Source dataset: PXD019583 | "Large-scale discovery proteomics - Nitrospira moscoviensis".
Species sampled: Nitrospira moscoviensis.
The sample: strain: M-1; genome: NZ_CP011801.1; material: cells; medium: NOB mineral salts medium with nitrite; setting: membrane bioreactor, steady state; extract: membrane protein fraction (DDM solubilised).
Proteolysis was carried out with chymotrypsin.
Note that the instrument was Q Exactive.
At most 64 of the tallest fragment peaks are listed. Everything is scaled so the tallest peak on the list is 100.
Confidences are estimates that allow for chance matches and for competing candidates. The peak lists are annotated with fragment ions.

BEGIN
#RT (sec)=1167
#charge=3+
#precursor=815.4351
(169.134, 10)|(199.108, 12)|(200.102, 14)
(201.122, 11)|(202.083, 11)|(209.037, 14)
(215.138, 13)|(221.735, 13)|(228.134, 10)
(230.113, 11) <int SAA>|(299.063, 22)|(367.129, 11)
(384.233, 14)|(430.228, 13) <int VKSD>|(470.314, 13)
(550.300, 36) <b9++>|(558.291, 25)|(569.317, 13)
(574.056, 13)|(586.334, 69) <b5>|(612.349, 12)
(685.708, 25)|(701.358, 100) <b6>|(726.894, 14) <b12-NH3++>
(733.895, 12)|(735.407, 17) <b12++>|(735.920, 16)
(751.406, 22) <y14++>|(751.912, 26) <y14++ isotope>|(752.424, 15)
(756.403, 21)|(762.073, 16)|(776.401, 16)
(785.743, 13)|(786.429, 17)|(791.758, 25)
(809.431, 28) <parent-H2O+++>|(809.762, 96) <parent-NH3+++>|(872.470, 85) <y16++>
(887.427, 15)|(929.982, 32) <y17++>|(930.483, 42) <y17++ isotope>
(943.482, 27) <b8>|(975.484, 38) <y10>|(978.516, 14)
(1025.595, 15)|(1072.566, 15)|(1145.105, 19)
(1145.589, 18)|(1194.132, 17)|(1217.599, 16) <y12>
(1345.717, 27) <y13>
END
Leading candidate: RVKSDDLERKLETARQESAAAA, probable, 90%
Formula: C100H174N34O37
Matched intensity: 57%
Backbone bonds with an ion: 6 of 21
Observed mass: 2443.283 Da
Order taken from the database: R1-D5, L7-E8, L11-E12, T13-A22